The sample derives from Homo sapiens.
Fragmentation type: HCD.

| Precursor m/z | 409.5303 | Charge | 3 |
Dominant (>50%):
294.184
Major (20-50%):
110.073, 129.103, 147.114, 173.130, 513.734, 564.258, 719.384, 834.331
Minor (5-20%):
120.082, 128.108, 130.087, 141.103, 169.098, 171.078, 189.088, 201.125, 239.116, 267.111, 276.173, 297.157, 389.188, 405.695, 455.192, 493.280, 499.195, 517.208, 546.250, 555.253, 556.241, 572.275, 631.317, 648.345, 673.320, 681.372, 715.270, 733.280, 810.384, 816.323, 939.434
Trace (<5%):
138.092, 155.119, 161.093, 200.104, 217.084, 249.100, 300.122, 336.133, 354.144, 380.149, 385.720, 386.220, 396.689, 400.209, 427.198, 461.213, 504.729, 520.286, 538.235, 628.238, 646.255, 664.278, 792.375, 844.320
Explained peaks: 147.114 y1 +K; 294.184 y2 +F; 572.275 y4 +YD; 673.320 y5 +T; 810.384 y6 +H; 405.695 y6++; 939.434 y7 +E; 513.734 y8++ +S; 564.258 y9++ +T; 201.125 b2 +VT; 129.103 y1-H2O; 130.087 y1-NH3; 276.173 y2-H2O; 555.253 y4-NH3; 792.375 y6-H2O; 396.689 y6-H2O++; 461.213 y7-H2O++; 504.729 y8-H2O++; 173.130 a2; 161.093 internal TS-CO; 171.078 internal TS-H2O; 189.088 internal TS; 217.084 internal SE; 239.116 internal HT; 249.100 internal EH-H2O; 267.111 internal EH; 336.133 internal SEH-H2O; 354.144 internal SEH; 380.149 internal TYD; 455.192 internal TSEH; 517.208 internal HTYD; 110.073 imm. H; 120.082 imm. F
Interpretation: VTSEHTYDFK
Estimated confidence: high, 99%
Competing matches: none
Modified residues: none | Elemental formula: C55H79N13O19 | Error: +6.1 ppm | Taxon: Homo sapiens | Neutral mass: 1225.569 Da